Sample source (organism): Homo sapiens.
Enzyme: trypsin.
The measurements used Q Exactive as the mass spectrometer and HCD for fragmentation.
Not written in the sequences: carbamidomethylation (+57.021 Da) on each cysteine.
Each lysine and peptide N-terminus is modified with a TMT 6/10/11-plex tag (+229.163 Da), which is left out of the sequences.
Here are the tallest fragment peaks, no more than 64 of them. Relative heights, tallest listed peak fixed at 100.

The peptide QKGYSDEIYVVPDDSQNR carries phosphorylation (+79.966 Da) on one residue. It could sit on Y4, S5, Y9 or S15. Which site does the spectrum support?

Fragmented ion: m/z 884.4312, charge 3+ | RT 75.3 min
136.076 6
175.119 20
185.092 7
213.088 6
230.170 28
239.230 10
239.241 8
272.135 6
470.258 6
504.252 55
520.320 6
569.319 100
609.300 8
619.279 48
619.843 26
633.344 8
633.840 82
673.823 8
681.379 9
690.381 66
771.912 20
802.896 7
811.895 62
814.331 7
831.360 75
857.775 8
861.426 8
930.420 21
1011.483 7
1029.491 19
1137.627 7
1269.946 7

The modification is placed on Y9, which gives QKGYSDEIY[+79.9663]VVPDDSQNR. The evidence from b6²⁺ at 569.319, b7²⁺ at 633.840 and b8²⁺ at 690.381 fits Y9 and not S5. Y9, not Y4, is consistent with b6²⁺ at 569.319, b7²⁺ at 633.840 and b8²⁺ at 690.381. On the basis of y4 at 504.252, b9²⁺ at 811.895 and y7 at 831.360, the site that fits is Y9, not S15.

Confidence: near certain, 99%
Peak identities:
m/z 136.076: Imm-Y
m/z 175.119: y1
m/z 185.092: internal PD-CO
m/z 213.088: internal PD
m/z 230.170: tag ion
m/z 272.135: y2-NH3
m/z 504.252: y4
m/z 569.319: b6²⁺
m/z 619.279: y5
m/z 633.840: b7²⁺
m/z 681.379: b8-H2O²⁺
m/z 690.381: b8²⁺
m/z 802.896: b9-H2O²⁺
m/z 811.895: b9²⁺
m/z 814.331: y7-NH3
m/z 831.360: y7
m/z 861.426: b10²⁺
m/z 930.420: y8
m/z 1011.483: y9-H2O
m/z 1029.491: y9
m/z 1137.627: b6